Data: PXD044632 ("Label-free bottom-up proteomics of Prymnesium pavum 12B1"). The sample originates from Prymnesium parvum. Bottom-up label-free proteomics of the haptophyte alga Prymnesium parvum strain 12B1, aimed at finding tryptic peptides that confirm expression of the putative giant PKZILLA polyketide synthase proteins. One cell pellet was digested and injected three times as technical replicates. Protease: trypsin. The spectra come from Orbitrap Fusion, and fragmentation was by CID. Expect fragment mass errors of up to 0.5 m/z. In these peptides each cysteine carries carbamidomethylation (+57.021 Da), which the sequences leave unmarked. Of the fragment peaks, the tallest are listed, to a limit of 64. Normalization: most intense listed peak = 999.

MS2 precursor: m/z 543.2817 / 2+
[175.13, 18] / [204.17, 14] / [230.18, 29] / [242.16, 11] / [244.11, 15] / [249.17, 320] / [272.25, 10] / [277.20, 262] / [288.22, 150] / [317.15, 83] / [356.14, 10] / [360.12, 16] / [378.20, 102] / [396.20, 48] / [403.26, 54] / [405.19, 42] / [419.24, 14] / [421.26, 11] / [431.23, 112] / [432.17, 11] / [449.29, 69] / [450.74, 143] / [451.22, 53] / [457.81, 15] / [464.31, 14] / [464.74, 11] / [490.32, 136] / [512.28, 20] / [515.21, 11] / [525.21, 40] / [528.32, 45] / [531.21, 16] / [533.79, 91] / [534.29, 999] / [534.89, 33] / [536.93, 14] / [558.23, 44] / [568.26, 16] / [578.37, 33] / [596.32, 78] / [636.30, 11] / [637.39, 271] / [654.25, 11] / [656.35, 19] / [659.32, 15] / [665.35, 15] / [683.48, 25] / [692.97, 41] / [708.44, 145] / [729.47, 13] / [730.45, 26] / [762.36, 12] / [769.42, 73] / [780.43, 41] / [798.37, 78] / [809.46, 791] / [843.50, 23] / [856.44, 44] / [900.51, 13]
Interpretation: YLTAFSDLR 99%
Elemental formula: C50H76N12O15
Theoretical neutral mass: 1084.5553 Da
Backbone bonds with an ion: 6 of 8
Taxon: Prymnesium parvum
Measured neutral mass: 1084.549 Da
Residues whose order the peaks leave open: Y1-L2, L8-R9
Ions assigned: a2 = 249.17, b2 = 277.20, y2 = 288.22, b3 = 378.20, y7-H2O 2+ = 396.20, y3 = 403.26, y7 2+ = 405.19, b4-H2O = 431.23, b4-H2O 13C = 432.17, b4 = 449.29, y4 = 490.32, parent-H2O 2+ = 534.29, b5-H2O = 578.37, b5 = 596.32, y5 = 637.39, b6 = 683.48, y6 = 708.44, b7-H2O = 780.43, b7 = 798.37, y7 = 809.46